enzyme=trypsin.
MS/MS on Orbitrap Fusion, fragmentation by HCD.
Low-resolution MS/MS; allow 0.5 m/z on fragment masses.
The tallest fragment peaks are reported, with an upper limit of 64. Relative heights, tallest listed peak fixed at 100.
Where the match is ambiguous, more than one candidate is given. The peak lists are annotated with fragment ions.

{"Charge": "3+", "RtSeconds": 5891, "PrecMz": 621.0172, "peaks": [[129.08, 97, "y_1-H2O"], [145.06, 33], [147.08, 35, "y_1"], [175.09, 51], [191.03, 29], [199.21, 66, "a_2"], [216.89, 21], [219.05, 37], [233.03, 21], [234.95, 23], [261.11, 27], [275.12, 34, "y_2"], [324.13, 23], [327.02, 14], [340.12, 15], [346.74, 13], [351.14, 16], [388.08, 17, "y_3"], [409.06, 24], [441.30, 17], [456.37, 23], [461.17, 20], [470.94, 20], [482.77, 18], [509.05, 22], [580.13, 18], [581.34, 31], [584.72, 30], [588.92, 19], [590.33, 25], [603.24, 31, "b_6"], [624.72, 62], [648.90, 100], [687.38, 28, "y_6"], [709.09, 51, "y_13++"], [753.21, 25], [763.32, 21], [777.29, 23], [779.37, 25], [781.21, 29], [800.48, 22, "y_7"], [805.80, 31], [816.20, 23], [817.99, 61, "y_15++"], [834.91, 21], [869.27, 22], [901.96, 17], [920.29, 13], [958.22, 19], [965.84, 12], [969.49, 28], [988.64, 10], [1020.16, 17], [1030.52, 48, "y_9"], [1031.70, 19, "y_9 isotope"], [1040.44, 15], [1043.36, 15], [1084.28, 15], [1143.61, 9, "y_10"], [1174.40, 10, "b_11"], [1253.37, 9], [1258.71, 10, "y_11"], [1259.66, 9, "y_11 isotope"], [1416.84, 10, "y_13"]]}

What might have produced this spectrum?
1. ILSMSADIETIGEILKK, probability 0.99

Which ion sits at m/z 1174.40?
The m/z 1174.40 peak is b_11, meaning the first 11 residues (ILSMSADIETI), charge 1+.